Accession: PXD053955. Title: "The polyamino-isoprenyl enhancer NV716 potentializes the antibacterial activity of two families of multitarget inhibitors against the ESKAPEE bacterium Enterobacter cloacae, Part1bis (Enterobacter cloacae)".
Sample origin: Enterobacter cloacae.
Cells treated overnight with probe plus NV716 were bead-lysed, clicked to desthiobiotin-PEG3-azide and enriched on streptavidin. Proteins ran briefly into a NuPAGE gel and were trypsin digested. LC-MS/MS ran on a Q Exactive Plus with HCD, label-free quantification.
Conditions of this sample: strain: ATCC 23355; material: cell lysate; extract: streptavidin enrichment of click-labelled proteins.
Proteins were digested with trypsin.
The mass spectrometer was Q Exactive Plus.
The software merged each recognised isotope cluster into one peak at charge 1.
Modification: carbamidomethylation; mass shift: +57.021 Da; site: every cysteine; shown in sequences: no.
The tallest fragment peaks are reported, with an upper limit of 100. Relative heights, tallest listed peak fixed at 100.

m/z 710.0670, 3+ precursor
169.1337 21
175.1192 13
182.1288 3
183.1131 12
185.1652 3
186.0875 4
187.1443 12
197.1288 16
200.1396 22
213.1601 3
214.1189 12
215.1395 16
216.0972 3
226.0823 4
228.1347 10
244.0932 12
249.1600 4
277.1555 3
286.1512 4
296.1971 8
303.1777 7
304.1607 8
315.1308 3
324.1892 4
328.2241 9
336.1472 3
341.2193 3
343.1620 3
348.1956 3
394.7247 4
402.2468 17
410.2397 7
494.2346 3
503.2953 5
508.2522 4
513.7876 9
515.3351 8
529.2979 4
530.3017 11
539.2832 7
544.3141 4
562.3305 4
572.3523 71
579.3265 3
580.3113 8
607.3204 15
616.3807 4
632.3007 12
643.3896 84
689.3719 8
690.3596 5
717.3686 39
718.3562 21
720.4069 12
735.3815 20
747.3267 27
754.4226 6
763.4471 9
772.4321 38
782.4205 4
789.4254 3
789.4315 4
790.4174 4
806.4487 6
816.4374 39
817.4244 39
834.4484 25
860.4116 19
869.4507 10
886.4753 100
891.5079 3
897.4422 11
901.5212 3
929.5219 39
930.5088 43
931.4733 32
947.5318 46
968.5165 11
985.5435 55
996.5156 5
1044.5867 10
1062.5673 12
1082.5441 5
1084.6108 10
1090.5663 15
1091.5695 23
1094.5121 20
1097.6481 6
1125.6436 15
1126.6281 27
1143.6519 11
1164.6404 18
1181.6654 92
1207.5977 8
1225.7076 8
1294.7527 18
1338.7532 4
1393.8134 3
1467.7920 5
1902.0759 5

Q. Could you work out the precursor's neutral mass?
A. 2127.179 Da [(m/z − 1.00728) × 3].

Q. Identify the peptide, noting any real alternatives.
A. QVLEQHVLPVVNEAGLVQR [confident, 99%]

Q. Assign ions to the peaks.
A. 175.12 -> y1, 303.18 -> y2, 402.25 -> y3, 515.34 -> y4, 572.35 -> y5, 643.39 -> y6, 772.43 -> y7, 886.48 -> y8, 985.54 -> y9, 1084.61 -> y10, 1181.67 -> y11, 1294.75 -> y12, 1393.81 -> y13, 228.13 -> b2, 341.22 -> b3, 735.38 -> b6, 834.45 -> b7, 947.53 -> b8, 1044.59 -> b9, 1143.65 -> b10, 286.15 -> y2-NH3, 754.42 -> y7-H2O, 869.45 -> y8-NH3, 968.52 -> y9-NH3, 1164.64 -> y11-NH3, 324.19 -> b3-NH3, 580.31 -> b5-H2O, 717.37 -> b6-H2O, 718.36 -> b6-NH3, 816.44 -> b7-H2O, 817.42 -> b7-NH3, 929.52 -> b8-H2O, 930.51 -> b8-NH3, 513.79 -> b9-H2O(2+), 1125.64 -> b10-H2O, 1126.63 -> b10-NH3, 1338.75 -> b12-H2O, 1467.79 -> b13-H2O, 200.14 -> a2, 806.45 -> a7, 169.13 -> PV-CO internal, 185.17 -> VL-CO internal, 197.13 -> PV internal, 213.16 -> VL internal, 214.12 -> VN internal, 216.10 -> NE-CO internal, 226.08 -> NE-H2O internal, 244.09 -> NE internal, 296.20 -> PVV internal, 315.13 -> NEA internal, 343.16 -> VNE internal, 410.24 -> PVVN internal, 494.23 -> EQHV internal, 508.25 -> LEQH internal, 539.28 -> PVVNE internal

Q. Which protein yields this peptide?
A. SEC-C domain-containing protein (HWQ14_16325, A0A7H8UI14), residues 825 to 843.

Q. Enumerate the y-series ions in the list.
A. y1, y2, y3, y4, y5, y6, y7, y8, y9, y10, y11, y12 and y13.

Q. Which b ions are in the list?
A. b2, b3, b6, b7, b8, b9 and b10.

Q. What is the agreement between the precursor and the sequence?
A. The calculated value is m/z 710.0673, and the resulting error is -0.4 ppm.